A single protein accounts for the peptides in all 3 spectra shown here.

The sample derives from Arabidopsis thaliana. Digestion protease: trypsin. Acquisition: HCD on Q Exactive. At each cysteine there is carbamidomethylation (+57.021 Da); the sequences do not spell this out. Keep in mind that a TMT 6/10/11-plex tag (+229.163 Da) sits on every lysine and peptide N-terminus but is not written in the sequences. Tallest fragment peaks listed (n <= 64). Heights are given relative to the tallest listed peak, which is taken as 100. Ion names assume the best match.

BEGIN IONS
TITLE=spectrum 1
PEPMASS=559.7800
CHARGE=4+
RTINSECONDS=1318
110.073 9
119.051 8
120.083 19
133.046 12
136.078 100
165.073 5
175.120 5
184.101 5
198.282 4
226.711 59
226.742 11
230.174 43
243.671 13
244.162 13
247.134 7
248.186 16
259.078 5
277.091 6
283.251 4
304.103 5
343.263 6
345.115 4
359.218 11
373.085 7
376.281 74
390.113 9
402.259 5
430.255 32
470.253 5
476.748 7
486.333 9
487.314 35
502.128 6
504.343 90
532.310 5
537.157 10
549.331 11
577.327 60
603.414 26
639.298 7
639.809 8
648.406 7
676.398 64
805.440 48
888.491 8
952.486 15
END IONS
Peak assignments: 376.281 (y1+), 504.343 (y2+), 603.414 (y3+), 359.218 (b1+), 430.255 (b2+), 577.327 (b3+), 676.398 (b4+), 805.440 (b5+), 952.486 (b6+), 486.333 (y2-H2O+), 487.314 (y2-NH3+), 244.162 (y2-NH3++), 888.491 (b6-CH4SO+), 402.259 (a2+), 549.331 (a3+), 648.406 (a4+), 259.078 (EM(+15.99)-H2O internal), 277.091 (EM(+15.99) internal), 390.113 (CND internal), 537.157 (M(+15.99)CND internal), 120.083 (immonium F), 133.046 (immonium C(cam)), 136.078 (immonium Y), 230.174 (tag ion)
Best match: EAFVEM(+15.99)CNDEYVQK
Posterior probability: 0.99

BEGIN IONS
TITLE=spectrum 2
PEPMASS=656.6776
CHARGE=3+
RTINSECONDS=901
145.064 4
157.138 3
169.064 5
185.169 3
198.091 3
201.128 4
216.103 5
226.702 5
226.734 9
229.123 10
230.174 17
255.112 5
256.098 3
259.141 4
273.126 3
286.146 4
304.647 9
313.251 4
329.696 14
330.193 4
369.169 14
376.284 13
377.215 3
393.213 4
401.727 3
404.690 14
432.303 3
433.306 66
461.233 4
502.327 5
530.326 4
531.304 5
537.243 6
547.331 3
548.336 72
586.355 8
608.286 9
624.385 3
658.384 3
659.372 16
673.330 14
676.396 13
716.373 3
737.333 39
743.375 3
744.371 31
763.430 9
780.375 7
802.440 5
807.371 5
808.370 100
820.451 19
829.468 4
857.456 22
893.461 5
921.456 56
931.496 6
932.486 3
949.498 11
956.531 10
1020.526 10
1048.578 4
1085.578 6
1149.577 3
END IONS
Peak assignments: 376.284 (y1+), 433.306 (y2+), 377.215 (b1+), 537.243 (b2+), 608.286 (b3+), 737.333 (b4+), 808.370 (b5+), 921.456 (b6+), 1020.526 (b7+), 1149.577 (b8+), 530.326 (y3-NH3+), 658.384 (y4-NH3+), 329.696 (y4-NH3++), 802.440 (y6-NH3+), 401.727 (y6-NH3++), 931.496 (y7-NH3+), 673.330 (b4-CH4SO+), 744.371 (b5-CH4SO+), 857.456 (b6-CH4SO+), 956.531 (b7-CH4SO+), 1085.578 (b8-CH4SO+), 780.375 (a5+), 893.461 (a6+), 145.064 (GS internal), 198.091 (SQ-H2O internal), 201.128 (VE-CO internal), 216.103 (SQ internal), 229.123 (VE internal), 255.112 (GSQ-H2O internal), 273.126 (GSQ internal), 286.146 (VEG internal), 230.174 (tag ion), 330.193 (y4-NH3++ iso1), 932.486 (y7-NH3+ iso1)
Best match: M(+15.99)CAEAIVEGSQNGK
Posterior probability: 0.99

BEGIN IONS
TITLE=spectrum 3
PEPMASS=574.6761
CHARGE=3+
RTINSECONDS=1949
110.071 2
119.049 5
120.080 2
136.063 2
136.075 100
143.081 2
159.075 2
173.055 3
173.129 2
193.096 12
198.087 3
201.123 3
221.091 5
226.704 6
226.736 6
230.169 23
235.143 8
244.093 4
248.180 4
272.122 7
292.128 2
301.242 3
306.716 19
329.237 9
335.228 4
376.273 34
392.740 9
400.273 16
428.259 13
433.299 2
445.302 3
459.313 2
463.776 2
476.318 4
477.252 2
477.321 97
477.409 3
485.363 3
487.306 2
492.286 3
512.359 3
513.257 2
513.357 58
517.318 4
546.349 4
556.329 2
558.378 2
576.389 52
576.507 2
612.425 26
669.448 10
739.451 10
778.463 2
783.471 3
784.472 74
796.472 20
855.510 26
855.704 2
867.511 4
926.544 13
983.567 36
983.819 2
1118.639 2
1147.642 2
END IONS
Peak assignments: 376.273 (y1+), 477.321 (y2+), 576.389 (y3+), 739.451 (y4+), 796.472 (y5+), 867.511 (y6+), 329.237 (b1+), 400.273 (b2+), 513.357 (b3+), 612.425 (b4+), 669.448 (b5+), 784.472 (b6+), 855.510 (b7+), 926.544 (b8+), 983.567 (b9+), 459.313 (y2-H2O+), 558.378 (y3-H2O+), 778.463 (y5-H2O+), 301.242 (a1+), 485.363 (a3+), 143.081 (AA internal), 173.055 (GD internal), 173.129 (VT-CO internal), 193.096 (GY-CO internal), 201.123 (VT internal), 221.091 (GY internal), 244.093 (GDA internal), 272.122 (VGD internal), 292.128 (AGY internal), 136.075 (immonium Y), 230.169 (tag ion)
Best match: VALVGDAAGYVTK
Posterior probability: 0.99

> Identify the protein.
Geranylgeranyl diphosphate reductase, chloroplastic (CHLP, Q9CA67).

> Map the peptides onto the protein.
VALVGDAAGYVTK (328-340), MCAEAIVEGSQNGK (355-368), EAFVEMCNDEYVQK (409-422).

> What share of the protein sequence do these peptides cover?
Covered residues: 41/467 (9%).